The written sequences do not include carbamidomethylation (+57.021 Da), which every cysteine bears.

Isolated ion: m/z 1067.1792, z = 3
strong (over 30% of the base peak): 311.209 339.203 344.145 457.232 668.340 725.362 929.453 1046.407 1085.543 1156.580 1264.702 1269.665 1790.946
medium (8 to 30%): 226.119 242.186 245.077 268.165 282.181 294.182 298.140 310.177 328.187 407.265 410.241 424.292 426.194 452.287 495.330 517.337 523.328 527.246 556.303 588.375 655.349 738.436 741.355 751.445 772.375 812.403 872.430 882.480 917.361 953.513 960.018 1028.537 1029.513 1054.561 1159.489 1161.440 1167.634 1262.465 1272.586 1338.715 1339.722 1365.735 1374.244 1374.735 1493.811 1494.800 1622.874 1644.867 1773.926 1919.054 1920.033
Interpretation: LVDEVTDPTMKDDNDEILAGVGFGPNFYK, probability 90%
Modified residues: none
Monoisotopic mass: 3198.5067 Da
Intensity explained: 38%
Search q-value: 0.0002
Protein: Dyp-type peroxidase C-terminal domain-containing protein (DPMN_065845, A0A9D4BSD4)
Stretches of unproven order: L1-D3, T6-D7, P8-I17, G20-V21, P25-F27, Y28-K29
Labelled peaks: 310.177 [y2]; 668.340 [y5]; 725.362 [y6]; 872.430 [y7]; 929.453 [y8]; 1085.543 [y10]; 1156.580 [y11]; 1269.665 [y12]; 328.187 [b3]; 457.232 [b4]; 556.303 [b5]; 772.375 [b7]; 1365.735 [y13-NH3]; 344.145 [int(VDE)]

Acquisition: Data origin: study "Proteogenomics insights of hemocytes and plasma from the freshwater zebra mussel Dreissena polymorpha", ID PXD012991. Material from Dreissena polymorpha was analysed. Protein digestion was performed with trypsin. Instrument of acquisition: Q Exactive.